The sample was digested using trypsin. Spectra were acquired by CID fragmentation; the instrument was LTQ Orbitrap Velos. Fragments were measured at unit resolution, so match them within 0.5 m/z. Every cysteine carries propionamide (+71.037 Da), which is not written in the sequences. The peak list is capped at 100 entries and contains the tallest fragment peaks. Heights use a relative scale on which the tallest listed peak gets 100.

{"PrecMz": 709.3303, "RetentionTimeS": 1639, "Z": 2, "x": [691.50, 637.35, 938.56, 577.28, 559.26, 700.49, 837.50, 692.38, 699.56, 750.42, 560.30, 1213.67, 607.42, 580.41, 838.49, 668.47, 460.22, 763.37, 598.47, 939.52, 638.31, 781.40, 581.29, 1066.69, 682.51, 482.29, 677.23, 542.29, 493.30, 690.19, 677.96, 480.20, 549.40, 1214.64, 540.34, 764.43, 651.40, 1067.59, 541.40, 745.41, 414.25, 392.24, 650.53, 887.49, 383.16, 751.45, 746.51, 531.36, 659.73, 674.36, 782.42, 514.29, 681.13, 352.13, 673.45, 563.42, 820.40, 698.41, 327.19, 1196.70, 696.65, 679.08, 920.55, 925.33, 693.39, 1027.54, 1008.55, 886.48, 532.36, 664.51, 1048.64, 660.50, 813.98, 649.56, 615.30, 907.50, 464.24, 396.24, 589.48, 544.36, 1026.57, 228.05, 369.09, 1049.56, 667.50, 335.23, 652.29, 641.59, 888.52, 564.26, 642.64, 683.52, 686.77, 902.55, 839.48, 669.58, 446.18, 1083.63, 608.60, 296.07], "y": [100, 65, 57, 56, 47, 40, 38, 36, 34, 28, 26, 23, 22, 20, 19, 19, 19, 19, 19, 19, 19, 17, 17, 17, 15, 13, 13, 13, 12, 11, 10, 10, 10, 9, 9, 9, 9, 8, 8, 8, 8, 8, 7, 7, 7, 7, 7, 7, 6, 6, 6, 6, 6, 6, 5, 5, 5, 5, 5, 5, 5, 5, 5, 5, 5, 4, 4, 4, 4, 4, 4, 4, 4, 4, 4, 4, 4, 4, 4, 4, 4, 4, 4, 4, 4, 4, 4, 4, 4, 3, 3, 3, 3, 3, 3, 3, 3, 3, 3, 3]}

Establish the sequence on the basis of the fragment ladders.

The precursor at m/z 709.3303 with charge 2+ has a neutral mass of 1416.646 Da.

For the y series, read from the C-terminus and start from water plus a proton (19.018):
y? 335.23: +316.21 = residues left unassigned
y? 392.24: +57.01 = G
y? 493.30: +101.06 = T
y? 580.41: +87.11 = S
y? 637.35: +56.94 = G
y? 750.42: +113.07 = L/I
y? 837.50: +87.08 = S
y? 938.56: +101.06 = T
y? 1066.69: +128.13 = K/Q
y? 1213.67: +146.98 = F
From: last y ion; to: whole peptide (MH+); difference: 203.98 = maybe F + G, or G + M(+15.99); order not shown

Starting from a proton (1.007), the b series reads from the N-terminus:
b? 352.13: +351.12 = residues left unassigned
b? 480.20: +128.07 = K/Q
b? 581.29: +101.09 = T
b? 668.47: +87.18 = S
b? 781.40: +112.93 = L/I
b? 1026.57: +245.17 = maybe A + C(+71.04), or M + N; order not shown
b? 1083.63: +57.06 = G
Taking water and the last b ion from MH+ leaves 316.01 = residues left unassigned

From these steps alone: [gap 203.98]F(K/Q)TSLGSTG[gap 316.21]. L = Leu or Ile.

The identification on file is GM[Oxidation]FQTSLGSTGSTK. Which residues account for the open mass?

GM[Oxidation] weighs 204.057, for the gap of 203.98.
STK weighs 316.175, for the gap of 316.21.
Whole peptide: calculated 1416.655 Da, measured 1416.646.

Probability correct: 0.90
Peak annotations:
335.23	y3
352.13	b3
392.24	y4
480.20	b4
493.30	y5
580.41	y6
581.29	b5
598.47	y12-H2O++
607.42	y12++
637.35	y7
638.31	y7 isotope
651.40	b6-NH3
652.29	b6-NH3 isotope
668.47	b6
669.58	b6 isotope
700.49	p-H2O++
750.42	y8
751.45	y8 isotope
763.37	b7-H2O
781.40	b7
782.42	b7 isotope
837.50	y9
907.50	b9-H2O
920.55	y10-H2O
938.56	y10
939.52	y10 isotope
1008.55	b10-H2O
1026.57	b10
1048.64	y11-H2O
1066.69	y11
1067.59	y11 isotope
1083.63	b11
1196.70	y12-NH3
1213.67	y12
1214.64	y12 isotope